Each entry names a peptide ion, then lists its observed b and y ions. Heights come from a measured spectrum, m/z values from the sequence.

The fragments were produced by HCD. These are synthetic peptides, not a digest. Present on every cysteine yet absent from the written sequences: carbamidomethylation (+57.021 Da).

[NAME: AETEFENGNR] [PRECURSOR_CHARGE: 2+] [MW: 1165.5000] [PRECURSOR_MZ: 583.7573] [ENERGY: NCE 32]
'201.087','57' <b2>
'302.135','16' <b3>
'346.183','15' <y3>
'460.226','42' <y4>
'589.269','40' <y5>
'736.337','100' <y6>
'865.380','51' <y7>
'966.428','88' <y8>
END

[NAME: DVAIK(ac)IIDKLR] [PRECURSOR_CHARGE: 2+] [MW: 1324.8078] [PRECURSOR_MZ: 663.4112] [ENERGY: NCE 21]
'175.119','12' <y1>
'215.103','4' <b2>
'286.140','17' <b3>
'288.203','6' <y2>
'399.224','12' <b4>
'416.298','100' <y3>
'464.303','11' <y7++>
'520.845','21' <y8++>
'531.325','10' <y4>
'556.364','43' <y9++>
'569.329','17' <b5>
'605.898','21' <y10++>
'644.409','14' <y5>
'682.413','20' <b6>
'757.493','18' <y6>
'795.497','13' <b7>
'910.524','53' <b8>
'927.599','30' <y7>
'1040.683','6' <y8>
'1111.720','4' <y9>
'1151.703','6' <b10>
END

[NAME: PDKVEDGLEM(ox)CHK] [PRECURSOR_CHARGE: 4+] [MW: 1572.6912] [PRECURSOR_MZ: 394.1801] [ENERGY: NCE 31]
'147.113','79' <y1>
'213.087','53' <b2>
'220.629','6' <b4++>
'222.605','12' <y3++>
'284.172','90' <y2>
'285.150','12' <b5++>
'296.123','32' <y4++>
'341.182','46' <b3>
'342.664','28' <b6++>
'360.644','33' <y5++>
'371.174','54' <b7++>
'417.186','38' <y6++>
'427.716','36' <b8++>
'440.250','57' <b4>
'444.202','100' <y3>
'445.697','61' <y7++>
'454.544','11' <y11+++>
'476.536','10' <b12+++>
'492.238','22' <b9++>
'492.887','28' <y12+++>
'503.210','44' <y8++>
'567.731','22' <y9++>
'569.293','43' <b5>
'591.238','79' <y4>
'617.266','29' <y10++>
'684.320','10' <b6>
'720.280','92' <y5>
'741.341','60' <b7>
'833.364','11' <y6>
'854.425','21' <b8>
'890.386','11' <y7>
'1005.413','21' <y8>
'1134.455','7' <y9>
END

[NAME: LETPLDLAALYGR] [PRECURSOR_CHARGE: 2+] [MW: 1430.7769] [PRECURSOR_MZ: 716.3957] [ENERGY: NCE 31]
'175.119','5' <y1>
'232.140','8' <y2>
'243.134','84' <b2>
'344.182','19' <b3>
'395.204','15' <y3>
'508.288','18' <y4>
'544.809','49' <y10++>
'554.318','1' <b5>
'579.325','41' <y5>
'595.332','23' <y11++>
'650.362','61' <y6>
'763.446','52' <y7>
'782.429','2' <b7>
'853.467','1' <b8>
'878.473','60' <y8>
'924.504','1' <b9>
'991.557','25' <y9>
'1088.610','100' <y10>
'1189.658','28' <y11>
'1318.700','4' <y12>
END

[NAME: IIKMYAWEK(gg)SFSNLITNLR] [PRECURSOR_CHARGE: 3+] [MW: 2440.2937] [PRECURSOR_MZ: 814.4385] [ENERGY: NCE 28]
'175.119','21' <y1>
'227.175','21' <b2>
'402.246','23' <y3>
'486.311','23' <b4>
'503.294','80' <y4>
'616.378','95' <y5>
'649.374','15' <b5>
'703.891','20' <y11++>
'720.411','27' <b6>
'729.462','47' <y6>
'756.389','15' <b11++>
'768.412','27' <y12++>
'799.905','13' <b12++>
'843.505','50' <y7>
'861.452','26' <y13++>
'896.971','32' <y14++>
'906.491','15' <b7>
'913.469','33' <b14++>
'930.537','100' <y8>
'978.502','35' <y15++>
'1035.533','30' <b8>
'1044.023','54' <y16++>
'1077.605','49' <y9>
'1108.070','83' <y17++>
'1164.637','63' <y10>
'1406.775','18' <y11>
END

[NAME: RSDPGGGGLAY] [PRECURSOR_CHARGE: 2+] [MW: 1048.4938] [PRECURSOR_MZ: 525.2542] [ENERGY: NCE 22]
'182.081','66' <y1>
'253.118','50' <y2>
'314.146','2' <b7++>
'342.657','13' <b8++>
'359.167','9' <b3>
'366.202','2' <y3>
'399.199','49' <b9++>
'434.717','45' <b10++>
'513.242','2' <b5>
'570.263','3' <b6>
'627.284','3' <b7>
'684.306','47' <b8>
'691.341','4' <y8>
'797.390','100' <b9>
'868.427','83' <b10>
END

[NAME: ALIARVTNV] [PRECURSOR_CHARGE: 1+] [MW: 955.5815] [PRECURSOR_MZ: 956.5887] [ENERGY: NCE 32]
'185.128','50' <b2>
'298.213','94' <b3>
'333.177','19' <y3>
'369.250','38' <b4>
'525.351','100' <b5>
'588.346','12' <y5>
'624.419','25' <b6>
'659.383','25' <y6>
'725.467','25' <b7>
'839.510','62' <b8>
END

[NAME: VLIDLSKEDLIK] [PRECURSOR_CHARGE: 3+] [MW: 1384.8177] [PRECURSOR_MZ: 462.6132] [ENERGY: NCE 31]
'147.113','49' <y1>
'213.160','39' <b2>
'260.197','15' <y2>
'373.226','3' <y6++>
'373.281','16' <y3>
'416.742','16' <y7++>
'441.271','2' <b4>
'473.284','46' <y8++>
'488.308','13' <y4>
'530.798','83' <y9++>
'587.340','100' <y10++>
'617.350','23' <y5>
'643.882','48' <y11++>
'745.445','26' <y6>
'832.477','73' <y7>
'945.562','34' <y8>
'1013.551','2' <b9>
'1060.589','66' <y9>
'1173.672','3' <y10>
END

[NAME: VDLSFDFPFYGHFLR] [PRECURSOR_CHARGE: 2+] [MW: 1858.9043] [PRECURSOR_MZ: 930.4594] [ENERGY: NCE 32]
'175.119','6' <y1>
'215.103','9' <b2>
'328.187','9' <b3>
'415.219','4' <b4>
'518.772','11' <y8++>
'572.330','6' <y4>
'629.352','12' <y5>
'792.415','15' <y6>
'939.484','12' <y7>
'1036.536','100' <y8>
'1183.605','39' <y9>
'1298.632','29' <y10>
'1445.700','15' <y11>
'1532.732','9' <y12>
'1645.816','4' <y13>
END

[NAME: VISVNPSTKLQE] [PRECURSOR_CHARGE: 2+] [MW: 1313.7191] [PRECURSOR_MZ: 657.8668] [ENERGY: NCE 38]
'148.060','52' <y1>
'213.160','100' <b2>
'276.119','17' <y2>
'300.192','57' <b3>
'389.203','4' <y3>
'401.719','19' <y7++>
'517.298','27' <y4>
'618.346','17' <y5>
'705.378','12' <y6>
'802.430','69' <y7>
'916.473','16' <y8>
'1015.542','4' <y9>
'1039.615','5' <b10>
'1102.574','10' <y10>
END

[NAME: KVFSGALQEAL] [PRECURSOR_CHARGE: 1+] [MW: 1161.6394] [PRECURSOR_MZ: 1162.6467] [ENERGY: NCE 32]
'375.239','13' <b3>
'519.293','16' <b5>
'590.330','84' <b6>
'703.414','100' <b7>
'831.472','57' <b8>
'960.515','70' <b9>
'1031.552','41' <b10>
END

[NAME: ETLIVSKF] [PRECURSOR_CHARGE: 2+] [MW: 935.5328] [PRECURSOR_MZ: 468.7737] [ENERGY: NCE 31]
'166.086','15' <y1>
'231.098','20' <b2>
'294.181','55' <y2>
'297.186','8' <y5++>
'344.182','9' <b3>
'381.213','83' <y3>
'457.266','2' <b4>
'480.282','100' <y4>
'593.366','42' <y5>
'706.450','19' <y6>
'807.497','3' <y7>
END

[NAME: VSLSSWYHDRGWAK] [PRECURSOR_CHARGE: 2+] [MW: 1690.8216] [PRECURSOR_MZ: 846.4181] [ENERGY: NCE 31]
'147.113','24' <y1>
'187.108','37' <b2>
'218.150','30' <y2>
'300.192','9' <b3>
'387.224','11' <b4>
'404.229','8' <y3>
'435.222','3' <y7++>
'461.251','22' <y4>
'516.754','11' <y8++>
'609.794','16' <y9++>
'616.296','3' <b10++>
'617.352','65' <y5>
'644.807','21' <b11++>
'653.310','37' <y10++>
'660.335','8' <b6>
'696.826','51' <y11++>
'732.379','44' <y6>
'737.847','30' <b12++>
'753.368','55' <y12++>
'773.365','60' <b13++>
'796.884','59' <y13++>
'823.398','3' <b7>
'869.438','100' <y7>
'960.457','8' <b8>
'1032.501','98' <y8>
'1075.484','23' <b9>
'1218.580','47' <y9>
'1231.585','9' <b10>
'1305.612','42' <y10>
'1392.644','57' <y11>
'1474.686','13' <b12>
'1505.728','7' <y12>
'1545.723','10' <b13>
'1592.760','3' <y13>
END